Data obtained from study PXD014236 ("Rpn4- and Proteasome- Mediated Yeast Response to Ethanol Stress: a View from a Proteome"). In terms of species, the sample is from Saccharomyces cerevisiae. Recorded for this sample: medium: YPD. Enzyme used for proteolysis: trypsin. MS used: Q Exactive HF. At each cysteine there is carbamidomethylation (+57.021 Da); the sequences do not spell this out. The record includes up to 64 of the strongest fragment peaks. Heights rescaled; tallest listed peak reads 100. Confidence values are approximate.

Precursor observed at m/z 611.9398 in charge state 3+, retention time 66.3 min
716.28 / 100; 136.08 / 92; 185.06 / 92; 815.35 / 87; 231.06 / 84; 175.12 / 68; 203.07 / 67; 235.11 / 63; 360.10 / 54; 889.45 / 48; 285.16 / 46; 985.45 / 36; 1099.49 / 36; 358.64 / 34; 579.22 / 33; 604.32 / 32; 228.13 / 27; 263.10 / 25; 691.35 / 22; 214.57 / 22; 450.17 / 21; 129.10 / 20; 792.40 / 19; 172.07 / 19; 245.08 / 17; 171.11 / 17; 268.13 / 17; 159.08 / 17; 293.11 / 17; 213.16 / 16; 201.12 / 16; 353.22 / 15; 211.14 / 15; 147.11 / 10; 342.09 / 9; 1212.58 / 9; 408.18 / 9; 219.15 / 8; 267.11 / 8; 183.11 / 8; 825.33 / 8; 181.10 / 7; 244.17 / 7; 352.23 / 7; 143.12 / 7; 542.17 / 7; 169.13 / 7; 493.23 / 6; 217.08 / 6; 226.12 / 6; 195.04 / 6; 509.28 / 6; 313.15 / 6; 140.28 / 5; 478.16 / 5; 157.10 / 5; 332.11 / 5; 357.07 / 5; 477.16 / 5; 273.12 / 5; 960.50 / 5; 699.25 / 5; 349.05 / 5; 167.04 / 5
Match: DDEYVLNGIVHECDR (99%)
Mods: only the fixed ones | Error: -1.3 ppm | Explained intensity: 63% | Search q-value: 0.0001 | Protein match: Enhancer of translation termination 1 (ETT1, Q08421) | Location: 70-84 | Measured neutral mass: 1832.798 Da
Peak assignments: 716.28 is y5 | 136.08 is immonium Y | 815.35 is y6 | 231.06 is b2 | 175.12 is y1 | 203.07 is a2 | 360.10 is b3 | 285.16 is internal LNG | 985.45 is y8 | 1099.49 is y9 | 358.64 is y5++ | 579.22 is y4 | 228.13 is internal LN | 450.17 is y3 | 172.07 is internal NG | 245.08 is internal DE | 171.11 is internal GI | 293.11 is internal EY | 213.16 is internal VL | 342.09 is b3-H2O | 1212.58 is y10 | 408.18 is y6++ | 267.11 is internal HE | 143.12 is internal GI-CO | 542.17 is internal HECD | 493.23 is y8++ | 217.08 is y3-NH3++ | 332.11 is a3 | 273.12 is y2-NH3 | 699.25 is y5-NH3